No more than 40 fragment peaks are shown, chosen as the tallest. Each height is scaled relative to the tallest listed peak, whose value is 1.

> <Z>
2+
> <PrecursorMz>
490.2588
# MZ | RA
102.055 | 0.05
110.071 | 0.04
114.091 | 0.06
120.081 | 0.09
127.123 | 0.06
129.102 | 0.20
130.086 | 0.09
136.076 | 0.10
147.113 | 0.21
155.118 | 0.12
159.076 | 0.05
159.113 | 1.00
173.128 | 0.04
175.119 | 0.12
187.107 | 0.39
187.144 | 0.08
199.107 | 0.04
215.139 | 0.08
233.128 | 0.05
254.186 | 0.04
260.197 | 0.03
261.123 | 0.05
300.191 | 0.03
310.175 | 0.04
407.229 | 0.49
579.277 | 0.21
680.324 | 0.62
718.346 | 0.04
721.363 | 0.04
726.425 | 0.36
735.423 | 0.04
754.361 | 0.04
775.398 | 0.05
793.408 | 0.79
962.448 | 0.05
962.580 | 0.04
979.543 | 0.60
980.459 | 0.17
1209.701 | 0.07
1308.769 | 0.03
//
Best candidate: SVITGDPYK 99%
Formula: C44H70N10O15; Theoretical neutral mass: 978.5022 Da; Cleavages seen: 6 of 8; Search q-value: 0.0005; Order not shown by the fragments: S1-V2, G5-D6
Interpreted peaks:
- y1-H2O, 129.102
- y1-NH3, 130.086
- Imm-Y, 136.076
- y1, 147.113
- internal-TG, 159.076
- a2, 159.113
- b2, 187.107
- internal-IT-CO, 187.144
- internal-IT, 215.139
- internal-PY-CO, 233.128
- internal-PY, 261.123
- b3, 300.191
- y2, 310.175
- y3, 407.229
- y5, 579.277
- y6, 680.324
- y7-H2O, 775.398
- y7, 793.408

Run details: Species: Nicotiana benthamiana. Proteolysis: trypsin. Processing: isotope clusters collapsed and converted to charge 1; other peaks left as measured.